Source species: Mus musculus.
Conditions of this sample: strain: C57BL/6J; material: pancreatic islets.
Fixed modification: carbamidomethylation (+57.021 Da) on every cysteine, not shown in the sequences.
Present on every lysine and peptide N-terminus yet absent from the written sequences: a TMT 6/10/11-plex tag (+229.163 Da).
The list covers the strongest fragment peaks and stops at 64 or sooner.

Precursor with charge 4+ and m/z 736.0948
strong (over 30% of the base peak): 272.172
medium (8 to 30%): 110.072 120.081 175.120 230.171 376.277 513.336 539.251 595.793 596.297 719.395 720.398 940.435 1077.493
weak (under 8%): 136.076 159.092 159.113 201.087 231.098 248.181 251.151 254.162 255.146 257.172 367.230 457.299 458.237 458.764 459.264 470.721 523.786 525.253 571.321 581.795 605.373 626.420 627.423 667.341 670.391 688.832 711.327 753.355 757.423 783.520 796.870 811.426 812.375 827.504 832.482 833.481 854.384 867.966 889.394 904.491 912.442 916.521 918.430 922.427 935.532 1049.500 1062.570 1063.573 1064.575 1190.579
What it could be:
- HNN(+0.98)DTQHIWESDSNEFSVIADPR | possible, 55%
- HN(+0.98)NDTQHIWESDSNEFSVIADPR | possible, 40%
From protein: Endoplasmin (Hsp90b1, P08113); Organism: Mus musculus; Observed mass: 2940.350 Da
Marked peaks for the leading candidate:
175.120	y1
272.172	y2
458.237	y4
571.321	y5
670.391	y6
757.423	y7
904.491	y8
367.230	b1
596.297	b3
711.327	b4
812.375	b5
940.435	b6
470.721	b6(2+)
1077.493	b7
539.251	b7(2+)
1190.579	b8
595.793	b8(2+)
688.832	b9(2+)
753.355	b10(2+)
796.870	b11(2+)
854.384	b12(2+)
254.162	y2-H2O
255.146	y2-NH3
922.427	b6-H2O
889.394	b13-NH3(2+)
912.442	a6
1049.500	a7
251.151	int HI
110.072	imm. H
120.081	imm. F
159.092	imm. W
230.171	intact tag